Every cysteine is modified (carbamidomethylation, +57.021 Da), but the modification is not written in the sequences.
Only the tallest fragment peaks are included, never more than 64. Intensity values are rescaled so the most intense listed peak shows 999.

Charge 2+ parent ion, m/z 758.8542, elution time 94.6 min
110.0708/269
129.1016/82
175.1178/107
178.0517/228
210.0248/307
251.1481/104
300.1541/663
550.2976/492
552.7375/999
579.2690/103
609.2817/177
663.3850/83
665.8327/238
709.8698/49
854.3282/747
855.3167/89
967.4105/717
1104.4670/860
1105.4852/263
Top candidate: ADIIHICDETSSR - 99%
Theoretical neutral mass: 1515.6988 Da
Measured neutral mass: 1515.694 Da
Residues the ladder does not order: A1-I3, C7-D8, E9-S12
Labelled peaks: 175.1178 -> y1 | 579.2690 -> y5 | 854.3282 -> y7 | 967.4105 -> y8 | 1104.4670 -> y9 | 552.7375 -> y9²⁺ | 609.2817 -> y10²⁺ | 300.1541 -> b3 | 550.2976 -> b5 | 663.3850 -> b6 | 251.1481 -> internal-IH | 110.0708 -> immonium H

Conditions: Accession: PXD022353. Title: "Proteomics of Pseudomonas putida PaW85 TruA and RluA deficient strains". The sample material stems from Pseudomonas putida KT2440. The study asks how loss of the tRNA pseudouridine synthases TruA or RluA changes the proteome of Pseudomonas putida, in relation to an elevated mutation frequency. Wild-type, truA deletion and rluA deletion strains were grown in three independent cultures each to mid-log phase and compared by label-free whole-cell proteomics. Sample details: strain: PaW85 (KT2440 isogenic); material: whole cells; genotype: rluA deletion; medium: M9 glucose + casamino acids; time: mid-log phase. The digestion used trypsin. Measured on LTQ Orbitrap XL.